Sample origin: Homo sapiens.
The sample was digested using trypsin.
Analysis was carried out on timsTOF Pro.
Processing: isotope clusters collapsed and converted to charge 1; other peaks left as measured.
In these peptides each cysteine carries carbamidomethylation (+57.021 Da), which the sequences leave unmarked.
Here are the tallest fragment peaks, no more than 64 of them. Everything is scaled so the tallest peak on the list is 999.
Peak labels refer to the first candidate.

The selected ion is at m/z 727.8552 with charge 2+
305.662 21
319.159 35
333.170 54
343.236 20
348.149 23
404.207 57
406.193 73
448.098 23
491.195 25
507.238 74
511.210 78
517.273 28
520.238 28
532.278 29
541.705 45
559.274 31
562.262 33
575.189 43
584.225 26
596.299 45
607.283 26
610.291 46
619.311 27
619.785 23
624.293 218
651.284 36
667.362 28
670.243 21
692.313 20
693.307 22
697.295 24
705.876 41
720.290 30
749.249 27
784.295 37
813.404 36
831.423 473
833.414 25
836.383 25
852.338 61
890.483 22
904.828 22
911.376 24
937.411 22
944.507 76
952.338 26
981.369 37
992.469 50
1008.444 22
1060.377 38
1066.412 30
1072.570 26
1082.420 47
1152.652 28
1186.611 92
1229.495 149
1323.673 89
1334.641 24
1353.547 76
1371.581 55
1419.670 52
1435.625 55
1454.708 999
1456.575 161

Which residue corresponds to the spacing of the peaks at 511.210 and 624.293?
A difference of 113.083 is observed; it matches leucine or isoleucine (L/I), residue mass 113.084.

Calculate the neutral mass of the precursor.
M = (m/z − 1.00728) × 2 = 1453.696 Da.

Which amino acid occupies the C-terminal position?
The residue is lysine (K).

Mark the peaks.
319.159 = y3 | 406.193 = y4 | 507.238 = y5 | 831.423 = y8 | 944.507 = y9 | 1072.570 = y10 | 1186.611 = y11 | 1323.673 = y12 | 511.210 = b4 | 624.293 = b5 | 813.404 = y8-H2O | 596.299 = a5 | 1454.708 = precursor

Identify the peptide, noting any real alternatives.
MHNQIPQVTSDGK
Reliability: 0.99

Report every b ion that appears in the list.
b4 and b5.

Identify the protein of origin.
ATP-dependent RNA helicase DDX1 (DDX1, Q92499), residues 387 to 399.

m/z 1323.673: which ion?
mz=1323.673; ion=y12; description=the last 12 residues (HNQIPQVTSDGK), charge 1+